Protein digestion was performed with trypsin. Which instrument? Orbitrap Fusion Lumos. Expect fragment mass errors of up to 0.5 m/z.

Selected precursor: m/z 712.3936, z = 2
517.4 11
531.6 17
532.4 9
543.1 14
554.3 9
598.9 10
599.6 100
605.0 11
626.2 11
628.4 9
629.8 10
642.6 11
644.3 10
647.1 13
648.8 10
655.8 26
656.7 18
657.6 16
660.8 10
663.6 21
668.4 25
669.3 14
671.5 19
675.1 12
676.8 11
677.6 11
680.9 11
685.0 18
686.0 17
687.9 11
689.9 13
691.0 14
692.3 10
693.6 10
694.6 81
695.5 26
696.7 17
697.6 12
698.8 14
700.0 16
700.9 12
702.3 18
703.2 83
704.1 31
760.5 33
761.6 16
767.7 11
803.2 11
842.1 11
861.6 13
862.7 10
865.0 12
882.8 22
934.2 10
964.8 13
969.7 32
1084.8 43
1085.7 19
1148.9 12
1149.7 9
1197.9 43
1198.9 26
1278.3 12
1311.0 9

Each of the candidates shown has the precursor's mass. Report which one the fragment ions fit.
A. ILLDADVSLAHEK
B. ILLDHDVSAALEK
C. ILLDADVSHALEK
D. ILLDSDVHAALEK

Option D, ILLDSDVHAALEK. How many b and y ions does each candidate match? 8 for A, 10 for B, 9 for C and 14 for D.

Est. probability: 0.99
Peaks accounted for: 531.6 [y5], 543.1 [y10^2+], 599.6 [y11^2+], 703.2 [parent-18^2+], 767.7 [y7], 882.8 [y8], 964.8 [b9], 969.7 [y9], 1084.8 [y10], 1085.7 [y10 isotope], 1148.9 [b11], 1149.7 [b11 isotope], 1197.9 [y11], 1198.9 [y11 isotope], 1311.0 [y12]